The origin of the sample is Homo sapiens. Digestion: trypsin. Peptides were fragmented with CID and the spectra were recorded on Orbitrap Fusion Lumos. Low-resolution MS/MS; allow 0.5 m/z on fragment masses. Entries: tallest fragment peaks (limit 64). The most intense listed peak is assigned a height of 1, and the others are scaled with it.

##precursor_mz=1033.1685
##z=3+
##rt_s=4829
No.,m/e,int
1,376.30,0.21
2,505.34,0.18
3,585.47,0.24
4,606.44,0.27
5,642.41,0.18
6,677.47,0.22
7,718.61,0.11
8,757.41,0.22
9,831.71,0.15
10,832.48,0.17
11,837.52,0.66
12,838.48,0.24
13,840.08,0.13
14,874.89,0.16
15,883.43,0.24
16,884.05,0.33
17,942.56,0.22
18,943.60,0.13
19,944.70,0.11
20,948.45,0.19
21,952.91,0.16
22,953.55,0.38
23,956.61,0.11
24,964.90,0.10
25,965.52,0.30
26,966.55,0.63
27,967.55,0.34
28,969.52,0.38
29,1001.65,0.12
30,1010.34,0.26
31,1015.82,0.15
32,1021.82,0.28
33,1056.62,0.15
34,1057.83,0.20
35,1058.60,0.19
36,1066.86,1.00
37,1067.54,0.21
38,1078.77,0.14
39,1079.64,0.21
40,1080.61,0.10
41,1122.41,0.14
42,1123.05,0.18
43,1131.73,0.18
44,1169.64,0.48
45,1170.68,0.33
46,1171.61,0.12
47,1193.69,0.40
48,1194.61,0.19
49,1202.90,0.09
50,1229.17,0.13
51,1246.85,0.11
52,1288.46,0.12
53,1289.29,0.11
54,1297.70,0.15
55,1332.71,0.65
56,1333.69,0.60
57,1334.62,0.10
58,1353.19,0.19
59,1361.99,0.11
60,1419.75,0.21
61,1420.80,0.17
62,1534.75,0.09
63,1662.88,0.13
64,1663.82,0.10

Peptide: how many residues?
A total of 23 residues.

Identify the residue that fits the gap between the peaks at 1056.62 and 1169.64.
The distance between the peaks is 113.02, which fits the residue mass of leucine or isoleucine (L/I), 113.08.

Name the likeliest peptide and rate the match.
#1 (tmt)-GQNIDGQNLYSNENQNLEC(cam)ATEK(tmt) (prob. 99%)

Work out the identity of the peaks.
y1 376.30, y2 505.34, y3 606.44, y4 677.47, y5 837.52, y6 966.55, y7 1079.64, y8 1193.69, y10^2 718.61, y12^2 840.08, y13^2 883.43, y14^2 964.90, y15^2 1021.82, y16^2 1078.77, b4 642.41, b5 757.41, b7 942.56, b8 1056.62, b9 1169.64, b10 1332.71, b11 1419.75, b13 1662.88, b15^2 952.91, b16^2 1010.34, b17^2 1066.86, b20^2 1246.85, b22^2 1361.99, b17-18^2 1057.83, y5 iso1 838.48, b7 iso1 943.60, y6 iso1 967.55, y7 iso1 1080.61, b9 iso1 1170.68, y8 iso1 1194.61, b10 iso1 1333.69, b11 iso1 1420.80, b13 iso1 1663.82